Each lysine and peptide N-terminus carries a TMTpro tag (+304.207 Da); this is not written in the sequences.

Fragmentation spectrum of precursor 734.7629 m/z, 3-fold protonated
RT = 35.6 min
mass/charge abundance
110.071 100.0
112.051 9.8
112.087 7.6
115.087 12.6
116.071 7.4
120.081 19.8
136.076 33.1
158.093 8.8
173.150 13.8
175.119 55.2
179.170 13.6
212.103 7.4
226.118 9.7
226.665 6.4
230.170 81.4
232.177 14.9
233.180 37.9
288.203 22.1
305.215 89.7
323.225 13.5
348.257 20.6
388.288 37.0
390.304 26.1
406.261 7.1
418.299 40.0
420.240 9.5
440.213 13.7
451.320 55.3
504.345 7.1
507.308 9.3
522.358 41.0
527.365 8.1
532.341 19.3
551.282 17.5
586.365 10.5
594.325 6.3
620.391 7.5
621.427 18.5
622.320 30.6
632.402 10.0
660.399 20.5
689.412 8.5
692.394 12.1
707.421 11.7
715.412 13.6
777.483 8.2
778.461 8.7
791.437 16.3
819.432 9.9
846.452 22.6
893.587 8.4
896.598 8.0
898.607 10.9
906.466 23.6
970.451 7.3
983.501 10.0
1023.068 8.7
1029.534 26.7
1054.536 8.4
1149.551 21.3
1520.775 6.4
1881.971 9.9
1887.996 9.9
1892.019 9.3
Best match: LNQMDQDKVAK
Probability correct: 0.99
PTMs: only the fixed ones
Formula: C77[13C]21H167N19[15N]6O28S
Error: +0.4 ppm
Bond coverage: 9 of 10
Protein's organism: Homo sapiens
Precursor neutral mass: 2201.267 Da
Fragment matches:
whole tag	305.215
a1	390.304
b1	418.299
y1	451.320
a2	504.345
y2	522.358
y4 2+	527.365
b2	532.341
y3	621.427
a3	632.402
b3	660.399
b4	791.437
b5	906.466
b7	1149.551

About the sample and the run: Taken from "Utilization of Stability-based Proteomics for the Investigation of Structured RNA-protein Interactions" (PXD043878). The sample material stems from Homo sapiens. Experimental condition: strain: LNCaP; material: nuclear lysate. Digestion enzyme: trypsin. MS2 spectra: HCD, acquired on Orbitrap Exploris 480.